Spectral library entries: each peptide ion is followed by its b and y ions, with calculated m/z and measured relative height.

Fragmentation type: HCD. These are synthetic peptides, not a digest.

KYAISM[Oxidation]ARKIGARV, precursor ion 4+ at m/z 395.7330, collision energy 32
118.086(13) [y1]
258.169(26) [y5++]
274.187(26) [y2]
292.166(53) [b2]
345.224(39) [y3]
363.203(250) [b3]
368.882(66) [y10+++]
400.267(53) [y7++]
402.246(697) [y4]
406.576(53) [y11+++]
430.255(79) [y12+++]
435.785(368) [y8++]
476.287(92) [b4]
484.610(39) [y13+++]
509.303(197) [y9++]
515.330(105) [y5]
552.819(1000) [y10++]
609.361(460) [y11++]
643.425(53) [y6]
644.880(368) [y12++]

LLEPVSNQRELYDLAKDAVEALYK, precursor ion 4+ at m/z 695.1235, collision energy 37
147.113(380) [y1]
227.175(1000) [b2]
310.176(610) [y2]
356.218(90) [b3]
423.260(120) [y3]
494.297(210) [y4]
518.787(170) [y9++]
519.291(100) [b9++]
554.306(80) [y10++]
610.848(80) [y11++]
623.340(150) [y5]
668.361(30) [y12++]
675.693(20) [y17+++]
713.708(20) [y18+++]
722.408(100) [y6]
742.718(100) [y19+++]
749.893(30) [y13++]
775.741(50) [y20+++]
779.399(20) [b13++]
793.445(210) [y7]
808.092(240) [y21+++]
908.472(410) [y8]
935.507(20) [b16++]
1036.567(240) [y9]
1037.574(130) [b9]
1070.058(20) [y18++]
1107.604(140) [y10]
1113.574(140) [y19++]
1163.108(40) [y20++]
1211.634(30) [y21++]
1220.688(40) [y11]
1335.715(70) [y12]

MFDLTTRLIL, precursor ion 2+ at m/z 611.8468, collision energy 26
132.102(110) [y1]
245.186(130) [y2]
279.116(290) [b2]
394.143(410) [b3]
433.215(290) [b7++]
489.758(240) [b8++]
507.227(50) [b4]
546.299(40) [b9++]
615.419(210) [y5]
716.466(530) [y6]
829.551(280) [y7]
865.424(160) [b7]
944.578(1000) [y8]
978.508(580) [b8]
1091.646(350) [y9]

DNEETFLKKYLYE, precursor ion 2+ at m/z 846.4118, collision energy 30
148.060(118) [y1]
230.077(647) [b2]
311.124(1000) [y2]
359.120(500) [b3]
424.208(118) [y3]
488.162(206) [b4]
587.271(59) [y4]
589.210(147) [b5]
602.834(147) [y9++]
634.812(118) [b10++]
667.356(177) [y10++]
691.354(147) [b11++]
715.366(323) [y5]
731.877(177) [y11++]
736.278(88) [b6]
772.885(118) [b12++]
788.898(294) [y12++]
843.461(353) [y6]
849.362(59) [b7]
956.545(382) [y7]
1103.614(206) [y8]
1105.552(147) [b9]
1204.661(235) [y9]
1268.616(177) [b10]
1333.704(118) [y10]
1381.700(265) [b11]

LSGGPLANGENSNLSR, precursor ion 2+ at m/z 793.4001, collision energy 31
175.119(50) [y1]
201.123(40) [b2]
262.151(120) [y2]
315.166(40) [b4]
375.235(40) [y3]
412.219(110) [b5]
489.278(50) [y4]
525.303(40) [b6]
576.310(80) [y5]
596.340(60) [b7]
636.321(340) [y12++]
664.831(50) [y13++]
690.353(170) [y6]
693.342(50) [y14++]
736.858(20) [y15++]
819.396(90) [y7]
876.417(490) [y8]
990.460(1000) [y9]
1061.497(700) [y10]
1174.581(100) [y11]
1271.634(140) [y12]
1328.655(20) [y13]
1385.677(50) [y14]

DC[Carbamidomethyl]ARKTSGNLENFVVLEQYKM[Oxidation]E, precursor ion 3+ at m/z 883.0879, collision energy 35
148.060(160) [y1]
212.099(30) [y3++]
276.065(460) [b2]
295.096(1000) [y2]
347.102(60) [b3]
422.181(30) [y6++]
423.191(990) [y3]
438.703(60) [b8++]
495.725(230) [b9++]
503.203(350) [b4]
528.258(40) [y8++]
552.267(230) [b10++]
586.254(590) [y4]
616.788(480) [b11++]
631.298(140) [b5]
673.810(770) [b12++]
714.313(280) [y5]
732.346(160) [b6]
747.344(540) [b13++]
796.878(200) [b14++]
819.378(80) [b7]
843.355(240) [y6]
846.412(130) [b15++]
876.399(130) [b8]
956.439(270) [y7]
958.459(80) [y16++]
967.475(50) [b17++]
990.442(210) [b9]
1055.508(270) [y8]
1103.526(100) [b10]
1154.576(120) [y9]
1232.569(130) [b11]
1346.612(50) [b12]

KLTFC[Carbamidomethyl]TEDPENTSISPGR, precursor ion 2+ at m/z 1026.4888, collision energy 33
175.119(30) [y1]
242.186(80) [b2]
329.193(230) [y3]
343.234(90) [b3]
416.225(290) [y4]
490.302(60) [b4]
529.309(40) [y5]
616.341(100) [y6]
650.333(50) [b5]
717.389(70) [y7]
751.381(30) [b6]
831.432(90) [y8]
880.423(50) [b7]
960.474(40) [y9]
995.450(300) [b8]
1057.527(1000) [y10]
1172.554(130) [y11]
1221.546(20) [b10]
1301.597(80) [y12]
1402.645(100) [y13]
1562.675(50) [y14]

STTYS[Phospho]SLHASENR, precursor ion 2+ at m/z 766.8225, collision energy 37
175.119(310) [y1]
189.087(220) [b2]
289.162(530) [y2]
290.135(120) [b3]
357.170(540) [y6++]
418.204(120) [y3]
505.237(550) [y4]
576.274(1000) [y5]
713.333(950) [y6]
826.417(350) [y7]
913.449(130) [y8]

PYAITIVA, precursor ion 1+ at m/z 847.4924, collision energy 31
261.123(330) [b2]
332.160(1000) [b3]
445.245(330) [b4]
546.292(450) [b5]
659.376(290) [b6]

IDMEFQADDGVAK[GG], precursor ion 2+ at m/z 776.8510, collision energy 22
229.118(190) [b2]
261.156(690) [y1]
332.193(1000) [y2]
360.159(120) [b3]
488.283(170) [y4]
489.201(320) [b4]
603.310(160) [y5]
636.270(220) [b5]
662.796(230) [y11++]
718.337(250) [y6]
764.328(240) [b6]
789.374(570) [y7]
835.365(170) [b7]
917.432(310) [y8]
950.392(60) [b8]
1064.501(620) [y9]
1122.441(90) [b10]
1193.543(280) [y10]
1221.509(310) [b11]
1292.546(200) [b12]
1324.584(130) [y11]

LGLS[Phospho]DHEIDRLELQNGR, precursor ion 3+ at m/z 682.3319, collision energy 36
171.113(160) [b2]
175.119(160) [y1]
232.140(30) [y2]
346.183(50) [y3]
474.242(80) [y4]
493.281(300) [y8++]
550.794(120) [y9++]
587.326(180) [y5]
607.336(330) [y10++]
671.857(560) [y11++]
716.369(100) [y6]
740.387(1000) [y12++]
797.900(250) [y13++]
829.453(110) [y7]
985.554(60) [y8]

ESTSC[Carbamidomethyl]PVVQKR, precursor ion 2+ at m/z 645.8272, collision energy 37
175.119(140) [y1]
217.082(40) [b2]
303.214(40) [y2]
363.735(100) [y6++]
431.272(120) [y3]
443.750(60) [y7++]
487.266(30) [y8++]
530.341(150) [y4]
537.790(20) [y9++]
629.409(80) [y5]
726.462(1000) [y6]
886.493(210) [y7]
973.525(220) [y8]
1074.572(70) [y9]

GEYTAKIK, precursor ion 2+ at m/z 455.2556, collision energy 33
147.113(190) [y1]
187.071(510) [b2]
260.197(210) [y2]
280.692(40) [y5++]
350.135(70) [b3]
362.224(350) [y6++]
388.292(200) [y3]
451.182(40) [b4]
459.329(540) [y4]
522.219(30) [b5]
560.377(1000) [y5]
723.440(970) [y6]
763.398(60) [b7]